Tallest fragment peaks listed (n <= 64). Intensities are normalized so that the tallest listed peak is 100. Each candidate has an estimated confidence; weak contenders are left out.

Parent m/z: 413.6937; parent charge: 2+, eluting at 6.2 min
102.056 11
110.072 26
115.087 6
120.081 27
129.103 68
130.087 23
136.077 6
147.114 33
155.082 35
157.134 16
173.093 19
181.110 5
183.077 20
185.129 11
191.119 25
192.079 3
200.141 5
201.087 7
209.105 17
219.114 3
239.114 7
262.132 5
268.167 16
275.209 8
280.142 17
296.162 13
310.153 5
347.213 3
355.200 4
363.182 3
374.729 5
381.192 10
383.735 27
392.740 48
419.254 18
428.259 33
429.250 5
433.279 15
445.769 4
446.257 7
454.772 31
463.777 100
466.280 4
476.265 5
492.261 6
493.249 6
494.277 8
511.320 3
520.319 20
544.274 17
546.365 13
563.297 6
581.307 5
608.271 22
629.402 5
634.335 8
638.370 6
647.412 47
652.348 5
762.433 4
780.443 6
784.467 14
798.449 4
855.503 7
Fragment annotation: 147.11 -> y1; 493.25 -> y4; 608.27 -> y5; 219.11 -> b2; 129.10 -> y1-H2O; 130.09 -> y1-NH3; 544.27 -> y5-CH4SO; 191.12 -> a2; 120.08 -> immonium F
Top candidate: AFDAQM(+15.99)K
Match confidence: probable
Elemental formula: C35H55N9O12S; Precursor error: +4.5 ppm; Matched intensity: 23%; Bonds covered: 3 of 6; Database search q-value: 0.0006; Measured neutral mass: 825.373 Da
Probable second peptide in the scan: EAIAAHTLSAKK, charge 3, m/z 413.91; its peaks: 201.09 -> b2; 275.21 -> y2; 433.28 -> y4; 546.37 -> y5; 647.41 -> y6; 784.47 -> y7; 855.50 -> y8

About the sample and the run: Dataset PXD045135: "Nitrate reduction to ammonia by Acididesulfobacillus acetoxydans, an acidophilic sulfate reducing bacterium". The sample was taken from Acididesulfobacillus acetoxydans. Sample conditions: strain: DSM 29876; material: cells; medium: anoxic basal medium with glycerol and yeast extract; time: mid-exponential phase; treatment: nitrate as electron acceptor (20 mM nitrate). The digesting enzyme was trypsin. The peptide ions were fragmented by HCD; the mass spectrometer was Orbitrap Exploris 480.